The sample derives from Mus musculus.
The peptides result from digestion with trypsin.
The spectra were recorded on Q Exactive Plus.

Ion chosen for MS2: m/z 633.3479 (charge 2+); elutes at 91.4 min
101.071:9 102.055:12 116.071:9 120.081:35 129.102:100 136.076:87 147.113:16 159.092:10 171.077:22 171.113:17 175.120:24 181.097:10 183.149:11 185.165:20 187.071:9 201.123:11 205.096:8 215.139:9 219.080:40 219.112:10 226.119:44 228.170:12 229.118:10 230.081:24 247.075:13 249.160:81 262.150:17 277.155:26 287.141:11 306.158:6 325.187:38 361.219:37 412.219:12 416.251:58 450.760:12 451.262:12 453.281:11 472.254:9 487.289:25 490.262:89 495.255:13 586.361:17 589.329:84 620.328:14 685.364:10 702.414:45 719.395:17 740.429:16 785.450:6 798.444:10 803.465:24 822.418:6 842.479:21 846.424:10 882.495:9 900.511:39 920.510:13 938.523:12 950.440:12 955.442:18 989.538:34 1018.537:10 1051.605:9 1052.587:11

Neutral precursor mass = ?
Evaluating 2 × (m/z − 1.00728) gives 1264.681 Da.

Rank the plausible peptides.
YIFGAQVAPATK, probability 99%

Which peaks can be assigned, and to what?
y1: 147.113
y4: 416.251
y5: 487.289
y6: 586.361
y8: 785.450
y9: 842.479
y10: 989.538
b2: 277.155
b10: 1018.537
y1-H2O: 129.102
a2: 249.160
Imm-Q: 101.071
Imm-F: 120.081
Imm-Y: 136.076

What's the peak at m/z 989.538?
mz=989.538; ion=y10; description=the last 10 residues (FGAQVAPATK), charge 1+

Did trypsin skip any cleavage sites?
None were missed.

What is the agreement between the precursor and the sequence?
The calculated value is m/z 633.3481, and the resulting error is -0.3 ppm.

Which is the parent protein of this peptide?
Protocadherin 9 (Pcdh9, F8VPK8), residues 289 to 300.